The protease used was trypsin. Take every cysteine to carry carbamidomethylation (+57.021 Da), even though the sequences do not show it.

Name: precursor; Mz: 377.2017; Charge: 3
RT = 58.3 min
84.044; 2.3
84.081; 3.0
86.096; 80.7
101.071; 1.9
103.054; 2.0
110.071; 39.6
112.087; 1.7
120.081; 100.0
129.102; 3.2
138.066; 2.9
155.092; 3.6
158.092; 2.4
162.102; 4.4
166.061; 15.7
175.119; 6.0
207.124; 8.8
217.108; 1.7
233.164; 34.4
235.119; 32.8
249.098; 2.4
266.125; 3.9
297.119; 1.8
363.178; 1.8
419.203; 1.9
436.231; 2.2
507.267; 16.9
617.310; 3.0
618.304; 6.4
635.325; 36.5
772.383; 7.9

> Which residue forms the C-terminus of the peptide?
Arginine, i.e. R.

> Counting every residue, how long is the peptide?
9 residues long.

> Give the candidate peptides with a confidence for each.
  FIPHQANFR (prob. 99%)

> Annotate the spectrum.
175.119  y(1)
436.231  y(3)
507.267  y(4)
635.325  y(5)
772.383  y(6)
158.092  y(1)-17
419.203  y(3)-17
618.304  y(5)-17
233.164  a(2)
207.124  int(PH-28)
235.119  int(PH)
266.125  int(HQ)
363.178  int(PHQ)
84.044  Q-17 immonium
86.096  L/I immonium
101.071  Q immonium
110.071  H immonium
112.087  R-17 immonium
120.081  F immonium

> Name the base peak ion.
At m/z 120.081: F immonium, corresponding to the immonium ion of phenylalanine.

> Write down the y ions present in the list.
y1, y3, y4, y5 and y6.

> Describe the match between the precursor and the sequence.
A theoretical m/z of 377.2016 puts the error at +0.4 ppm.

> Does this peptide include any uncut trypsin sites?
No missed sites.